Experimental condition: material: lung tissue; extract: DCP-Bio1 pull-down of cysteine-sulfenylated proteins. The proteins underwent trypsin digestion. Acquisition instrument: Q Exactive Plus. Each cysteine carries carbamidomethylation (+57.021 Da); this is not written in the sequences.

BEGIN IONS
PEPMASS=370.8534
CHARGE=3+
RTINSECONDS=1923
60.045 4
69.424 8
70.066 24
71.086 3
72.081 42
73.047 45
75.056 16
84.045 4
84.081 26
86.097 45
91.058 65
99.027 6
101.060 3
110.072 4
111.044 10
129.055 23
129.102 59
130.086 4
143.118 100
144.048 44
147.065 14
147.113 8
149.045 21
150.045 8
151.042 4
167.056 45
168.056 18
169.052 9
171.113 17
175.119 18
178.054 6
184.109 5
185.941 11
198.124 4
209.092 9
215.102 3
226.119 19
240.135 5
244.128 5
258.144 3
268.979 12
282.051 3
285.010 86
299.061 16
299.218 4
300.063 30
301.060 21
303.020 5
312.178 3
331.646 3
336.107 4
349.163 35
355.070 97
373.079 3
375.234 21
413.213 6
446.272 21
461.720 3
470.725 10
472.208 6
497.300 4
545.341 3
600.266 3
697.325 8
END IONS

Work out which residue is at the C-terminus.
R, that is, arginine.

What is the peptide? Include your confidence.
GIDKPQCHR (99%)

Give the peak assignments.
imm P = 70.066; imm Q-NH3 = 84.045; imm K-NH3 = 84.081; imm L/I = 86.097; imm H = 110.072; a2 = 143.118; b2 = 171.113; y1 = 175.119; a3 = 258.144; y2 = 312.178; y5^2+ = 349.163; y6^2+ = 413.213; y7-H2O^2+ = 461.720; y7^2+ = 470.725; y3 = 472.208; y4 = 600.266; y5 = 697.325

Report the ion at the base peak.
The peak at m/z 143.118 comes from a2, that is, the first 2 residues (GI), charge 1+, minus CO.